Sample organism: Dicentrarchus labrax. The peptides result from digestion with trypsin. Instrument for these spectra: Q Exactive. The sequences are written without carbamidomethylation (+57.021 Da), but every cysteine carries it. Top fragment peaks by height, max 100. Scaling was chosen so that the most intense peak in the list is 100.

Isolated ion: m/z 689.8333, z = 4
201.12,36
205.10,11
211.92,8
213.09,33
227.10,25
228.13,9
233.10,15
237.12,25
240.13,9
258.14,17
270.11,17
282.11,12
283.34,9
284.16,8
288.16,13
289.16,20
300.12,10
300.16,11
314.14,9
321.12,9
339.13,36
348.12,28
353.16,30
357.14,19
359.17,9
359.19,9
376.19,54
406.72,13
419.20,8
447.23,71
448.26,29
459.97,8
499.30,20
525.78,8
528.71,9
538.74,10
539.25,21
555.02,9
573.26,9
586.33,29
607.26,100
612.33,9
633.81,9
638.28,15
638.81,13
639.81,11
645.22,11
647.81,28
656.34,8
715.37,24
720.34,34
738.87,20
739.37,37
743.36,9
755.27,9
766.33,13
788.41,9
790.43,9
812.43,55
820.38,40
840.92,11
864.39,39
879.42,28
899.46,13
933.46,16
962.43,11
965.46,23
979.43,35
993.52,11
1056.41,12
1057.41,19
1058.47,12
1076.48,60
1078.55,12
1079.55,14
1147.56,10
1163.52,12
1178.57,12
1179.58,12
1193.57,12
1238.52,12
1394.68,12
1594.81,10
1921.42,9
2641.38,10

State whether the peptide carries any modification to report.
Yes: deamidation on N11.

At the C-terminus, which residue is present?
Arginine, R.

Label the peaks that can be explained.
- 289.16: y3 +GGR
- 376.19: y4 +S
- 447.23: y5 +A
- 607.26: y6 +C
- 720.34: y7 +L
- 864.39: y9 +GS
- 979.43: y10 +D
- 1076.48: y11 +P
- 538.74: y11^2+
- 1163.52: y12 +S
- 353.16: b3 +TNH
- 965.46: b9
- 1193.57: b11 +LN(deam)
- 647.81: b12^2+ +T
- 840.92: b16^2+
- 359.17: y4-NH3
- 1058.47: y11-H2O
- 573.26: y12-H2O^2+
- 743.36: b7-H2O
- 638.81: b12-H2O^2+
- 738.87: b14-H2O^2+
- 201.12: TV internal
- 213.09: PD internal
- 240.13: GSL-H2O internal
- 258.14: GSL internal
- 270.11: PDG internal
- 282.11: SPD-H2O internal
- 284.16: VSP internal
- 288.16: TVS internal
- 300.12: SPD internal
- 357.14: SPDG internal

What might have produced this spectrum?
TNHIGHTGFLN(deam)TVTVSPDGSLCASGGR
Match probability: 0.98

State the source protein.
Small ribosomal subunit protein RACK1 (rack1, A0A8P4K825), residues 253 to 279; the same sequence is also encoded elsewhere (other genes: 1).

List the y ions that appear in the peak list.
y3, y4, y5, y6, y7, y9, y10, y11 and y12.

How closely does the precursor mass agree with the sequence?
Using the theoretical m/z of 689.8319, one obtains an error of +2.1 ppm.